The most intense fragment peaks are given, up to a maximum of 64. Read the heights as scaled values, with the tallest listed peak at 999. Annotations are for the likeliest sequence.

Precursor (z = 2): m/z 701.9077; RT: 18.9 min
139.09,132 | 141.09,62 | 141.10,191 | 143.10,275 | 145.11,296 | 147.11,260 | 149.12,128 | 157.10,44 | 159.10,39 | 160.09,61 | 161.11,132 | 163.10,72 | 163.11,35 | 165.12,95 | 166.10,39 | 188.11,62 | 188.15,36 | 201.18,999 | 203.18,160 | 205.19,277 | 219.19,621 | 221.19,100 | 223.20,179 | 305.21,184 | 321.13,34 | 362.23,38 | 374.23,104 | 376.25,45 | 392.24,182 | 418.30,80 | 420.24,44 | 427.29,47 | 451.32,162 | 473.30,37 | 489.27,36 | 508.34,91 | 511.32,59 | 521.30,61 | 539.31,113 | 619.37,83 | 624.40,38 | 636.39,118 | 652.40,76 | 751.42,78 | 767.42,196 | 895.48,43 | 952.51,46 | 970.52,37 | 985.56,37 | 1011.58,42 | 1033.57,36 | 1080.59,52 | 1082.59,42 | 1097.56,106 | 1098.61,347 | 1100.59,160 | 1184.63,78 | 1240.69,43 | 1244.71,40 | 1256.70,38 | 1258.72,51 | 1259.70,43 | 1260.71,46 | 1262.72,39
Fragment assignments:
mz,ion
305.21,cleaved tag
392.24,b(1)
451.32,y(1)
508.34,y(2)
511.32,a(2)
521.30,b(2)-H2O
539.31,b(2)
619.37,y(3)-NH3
624.40,a(3)
636.39,y(3)
652.40,b(3)
751.42,y(4)
767.42,b(4)
895.48,b(5)
952.51,b(6)
1011.58,y(6)
Peptide call: [+304.2054]-SFLDQGK[+304.2054]
Conf.: 99%
Chemical formula: C49[13C]14H103N15[15N]2O18
Mass error: -4.9 ppm
Cleavages seen: 6 of 6
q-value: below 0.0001
Protein: Protein disulfide-isomerase (A0A3Q1H9U4)
Protein positions: 270-276
Species: Acanthochromis polyacanthus

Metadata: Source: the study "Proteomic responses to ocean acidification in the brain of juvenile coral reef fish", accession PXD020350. Sample source (organism): Acanthochromis polyacanthus. Sample conditions: material: whole brain; time: juvenile, 5 weeks old; extract: protein, tryptic peptides, SCX fractionated; mixed channels: control and elevated CO2 (short-term, long-term, inter-generational) for sensitive and tolerant parental phenotypes. Cleavage enzyme: trypsin. Instrument | Q Exactive HF.